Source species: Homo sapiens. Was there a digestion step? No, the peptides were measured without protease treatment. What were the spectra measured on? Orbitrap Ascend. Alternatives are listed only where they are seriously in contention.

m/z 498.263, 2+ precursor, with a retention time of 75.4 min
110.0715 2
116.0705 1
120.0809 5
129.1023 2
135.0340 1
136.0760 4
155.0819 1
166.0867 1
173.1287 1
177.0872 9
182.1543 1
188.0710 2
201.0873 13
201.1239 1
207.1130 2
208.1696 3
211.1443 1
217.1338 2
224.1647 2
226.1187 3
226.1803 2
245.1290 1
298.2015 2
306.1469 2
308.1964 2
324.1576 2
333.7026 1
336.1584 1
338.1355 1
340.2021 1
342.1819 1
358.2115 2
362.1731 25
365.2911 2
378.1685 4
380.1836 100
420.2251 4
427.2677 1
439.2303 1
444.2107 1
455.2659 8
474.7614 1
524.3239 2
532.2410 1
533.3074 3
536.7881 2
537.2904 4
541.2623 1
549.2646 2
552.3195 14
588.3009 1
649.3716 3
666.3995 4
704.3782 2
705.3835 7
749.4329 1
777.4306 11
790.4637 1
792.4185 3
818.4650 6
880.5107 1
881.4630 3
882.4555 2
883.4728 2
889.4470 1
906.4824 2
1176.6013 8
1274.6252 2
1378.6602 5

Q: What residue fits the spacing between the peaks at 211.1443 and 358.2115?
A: The separation is 147.0672, consistent with phenylalanine (F) at residue mass 147.0684.

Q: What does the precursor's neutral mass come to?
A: 994.511 Da, the result of (m/z minus 1.00728) times 2.

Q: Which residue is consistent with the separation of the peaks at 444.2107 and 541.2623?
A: Here the gap is 97.0516, a match for proline (P) with its residue mass of 97.0528.

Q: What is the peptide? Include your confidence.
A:
* LPFPPPQEA 0.99

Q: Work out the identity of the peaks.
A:
imm. F 120.0809
y2-H2O 201.0873
b2 211.1443
b3-H2O 340.2021
PFP internal 342.1819
b3 358.2115
PPPQ internal 420.2251
a4 427.2677
y4 444.2107
b4 455.2659
a5 524.3239
y5 541.2623
PPPQE internal 549.2646
b5 552.3195
b6 649.3716
a7 749.4329
b7 777.4306
b8-NH3 889.4470

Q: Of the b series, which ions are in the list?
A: b2, b3, b4, b5, b6 and b7.

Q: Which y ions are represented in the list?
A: y4 and y5.

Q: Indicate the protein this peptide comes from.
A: Histone-lysine N-methyltransferase SETD1A (SETD1A, O15047), residues 716 to 724.